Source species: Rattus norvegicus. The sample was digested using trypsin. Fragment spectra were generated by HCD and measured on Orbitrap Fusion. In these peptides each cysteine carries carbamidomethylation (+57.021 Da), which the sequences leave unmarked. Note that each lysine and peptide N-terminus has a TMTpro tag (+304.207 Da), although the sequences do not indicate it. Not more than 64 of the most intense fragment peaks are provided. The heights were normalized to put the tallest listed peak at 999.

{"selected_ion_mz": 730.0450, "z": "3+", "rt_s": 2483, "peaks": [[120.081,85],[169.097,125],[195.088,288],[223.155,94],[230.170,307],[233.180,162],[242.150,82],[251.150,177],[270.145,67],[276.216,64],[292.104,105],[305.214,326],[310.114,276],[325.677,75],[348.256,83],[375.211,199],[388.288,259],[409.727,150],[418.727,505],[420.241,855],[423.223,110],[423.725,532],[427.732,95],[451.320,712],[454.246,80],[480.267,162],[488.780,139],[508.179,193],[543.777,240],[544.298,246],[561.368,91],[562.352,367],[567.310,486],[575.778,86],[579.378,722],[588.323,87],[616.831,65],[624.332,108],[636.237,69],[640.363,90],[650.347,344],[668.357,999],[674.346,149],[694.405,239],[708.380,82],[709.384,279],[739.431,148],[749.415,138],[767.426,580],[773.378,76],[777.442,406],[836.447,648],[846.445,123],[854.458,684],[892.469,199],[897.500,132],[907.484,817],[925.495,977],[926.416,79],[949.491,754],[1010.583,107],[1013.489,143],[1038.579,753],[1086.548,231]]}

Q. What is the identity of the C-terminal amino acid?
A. K = lysine.

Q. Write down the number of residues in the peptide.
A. 14 amino acid residues.

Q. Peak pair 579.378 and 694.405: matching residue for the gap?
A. gap=115.027; residue=aspartate (D); residue mass=115.027

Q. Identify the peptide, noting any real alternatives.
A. DFTVSALHGDM(ox)DQK
Estimated confidence: high, 99%

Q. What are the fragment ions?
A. 668.357: b(3) | 925.495: b(6) | 420.241: b(1) | 907.484: b(6)-H2O | 949.491: y(6)-CH4SO | 1038.579: b(7) | 579.378: y(2) | 451.320: y(1) | 854.458: b(5) | 836.447: b(5)-H2O | 767.426: b(4) | 567.310: b(2) | 777.442: y(4)-CH4SO | 562.352: y(2)-NH3 | 650.347: b(3)-H2O | 305.214: tag ion | 195.088: internal HG | 310.114: internal HGD | 543.777: y(7)-CH4SO++ | 694.405: y(3) | 1086.548: y(7)-CH4SO | 892.469: y(5)-CH4SO | 251.150: internal LH | 674.346: b(10)++ | 739.431: a(4) | 1013.489: y(6) | 749.415: b(4)-H2O | 897.500: a(6) | 1010.583: a(7) | 223.155: internal LH-CO | 561.368: y(2)-H2O | 640.363: a(3) | 588.323: b(8)++ | 575.778: y(7)++ | 120.081: Imm-F | 616.831: b(9)++

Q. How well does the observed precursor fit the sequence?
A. The computed m/z is 730.0448; the error is therefore +0.2 ppm.

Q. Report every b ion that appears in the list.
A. b1, b2, b3, b4, b5, b6, b7, b8, b9 and b10.

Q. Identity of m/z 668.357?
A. The peak at m/z 668.357 is the ion b(3), which here means the first 3 residues (DFT), charge 1+.